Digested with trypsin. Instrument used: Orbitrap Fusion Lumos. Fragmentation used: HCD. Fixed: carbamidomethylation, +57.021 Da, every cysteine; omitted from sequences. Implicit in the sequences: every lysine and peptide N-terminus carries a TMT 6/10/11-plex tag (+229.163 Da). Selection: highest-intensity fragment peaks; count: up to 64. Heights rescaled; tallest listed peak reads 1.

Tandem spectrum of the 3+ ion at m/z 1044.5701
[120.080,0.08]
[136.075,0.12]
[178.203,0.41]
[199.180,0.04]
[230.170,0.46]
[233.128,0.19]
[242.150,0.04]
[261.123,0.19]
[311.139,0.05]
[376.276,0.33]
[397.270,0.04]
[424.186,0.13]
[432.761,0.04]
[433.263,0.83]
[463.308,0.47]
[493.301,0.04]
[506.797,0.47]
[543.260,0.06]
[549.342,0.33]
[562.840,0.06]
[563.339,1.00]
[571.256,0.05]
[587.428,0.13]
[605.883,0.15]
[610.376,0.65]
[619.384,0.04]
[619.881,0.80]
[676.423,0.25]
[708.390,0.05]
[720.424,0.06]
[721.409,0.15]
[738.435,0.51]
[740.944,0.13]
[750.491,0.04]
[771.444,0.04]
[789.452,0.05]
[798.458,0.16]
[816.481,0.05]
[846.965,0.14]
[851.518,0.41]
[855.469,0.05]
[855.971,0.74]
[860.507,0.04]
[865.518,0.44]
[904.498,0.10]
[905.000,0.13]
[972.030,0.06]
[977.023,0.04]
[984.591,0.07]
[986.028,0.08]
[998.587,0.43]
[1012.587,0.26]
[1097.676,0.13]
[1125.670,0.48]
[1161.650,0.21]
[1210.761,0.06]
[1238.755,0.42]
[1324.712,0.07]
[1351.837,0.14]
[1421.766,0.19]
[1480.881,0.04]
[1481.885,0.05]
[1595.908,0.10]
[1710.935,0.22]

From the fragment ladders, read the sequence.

The precursor is at m/z 1044.5701, its charge is 3+, and its neutral mass is 3130.688 Da.

y series, C-terminal end first, starting from the mass of water plus a proton (19.018):
y1 376.276: +357.258 = K(+229.16)
y2 463.308: +87.032 = S
y3 610.376: +147.068 = F
y4 738.435: +128.059 = Q
y5 851.518: +113.083 = L/I
y6 998.587: +147.069 = F
y7 1161.650: +163.063 = Y
y8 1324.712: +163.062 = Y
y9 1421.766: +97.054 = P
From the end of the y ladder to the whole peptide (MH+): 1709.93 = a gap, left open

b ladder as read from the N-terminus, with a proton (1.007) as the base:
b1 587.428: +586.421 = K(+229.16) with the terminal +229.16
b2 750.491: +163.063 = Y
b3 865.518: +115.027 = D
b4 1012.587: +147.069 = F
b5 1125.670: +113.083 = L/I
b6 1238.755: +113.085 = L/I
b7 1351.837: +113.082 = L/I
b8 1480.881: +129.044 = E
b9 1595.908: +115.027 = D
b10 1710.935: +115.027 = D

The matched sequence, KYDFLIIEDDPYYFLQFSK, has a theoretical mass of 3130.688 Da. The mass differences alone cannot distinguish L from I.

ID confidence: near certain
Identified fragments: [(120.080, "imm F"), (136.075, "imm Y"), (230.170, "whole tag"), (233.128, "int(PY-CO)"), (242.150, "int(LQ)"), (261.123, "int(PY)"), (311.139, "int(YF)"), (376.276, "y1"), (424.186, "int(PYY)"), (433.263, "b3^2"), (463.308, "y2"), (506.797, "b4^2"), (563.339, "b5^2"), (571.256, "int(PYYF)"), (587.428, "b1"), (610.376, "y3"), (619.881, "b6^2"), (676.423, "b7^2"), (720.424, "y4-H2O"), (721.409, "y4-NH3"), (738.435, "y4"), (740.944, "b8^2"), (750.491, "b2"), (789.452, "b9-H2O^2"), (798.458, "b9^2"), (846.965, "b10-H2O^2"), (851.518, "y5"), (855.971, "b10^2"), (865.518, "b3"), (904.498, "b11^2"), (905.000, "b11^2 iso1"), (977.023, "b12-H2O^2"), (984.591, "a4"), (986.028, "b12^2"), (998.587, "y6"), (1012.587, "b4"), (1097.676, "a5"), (1125.670, "b5"), (1161.650, "y7"), (1210.761, "a6"), (1238.755, "b6"), (1324.712, "y8"), (1351.837, "b7"), (1421.766, "y9"), (1480.881, "b8"), (1481.885, "b8 iso1"), (1595.908, "b9"), (1710.935, "b10")]